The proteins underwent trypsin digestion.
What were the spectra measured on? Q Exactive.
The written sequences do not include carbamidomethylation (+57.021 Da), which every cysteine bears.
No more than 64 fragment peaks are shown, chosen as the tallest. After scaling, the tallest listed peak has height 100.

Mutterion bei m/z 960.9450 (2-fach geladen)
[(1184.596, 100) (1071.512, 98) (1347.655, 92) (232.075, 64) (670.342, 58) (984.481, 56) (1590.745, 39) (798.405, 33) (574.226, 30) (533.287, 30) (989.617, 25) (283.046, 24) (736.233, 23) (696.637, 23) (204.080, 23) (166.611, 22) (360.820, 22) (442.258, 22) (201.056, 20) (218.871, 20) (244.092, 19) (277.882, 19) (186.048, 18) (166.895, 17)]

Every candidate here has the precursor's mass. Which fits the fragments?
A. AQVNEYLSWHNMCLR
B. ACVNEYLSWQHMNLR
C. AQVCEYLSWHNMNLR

The answer is B.

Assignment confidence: confident
Peak labels:
ion	m/z
a2	204.080
b2	232.075
int NE	244.092
y4	533.287
b5	574.226
y5	670.342
y6	798.405
y7	984.481
y8	1071.512
y9	1184.596
y10	1347.655
y12	1590.745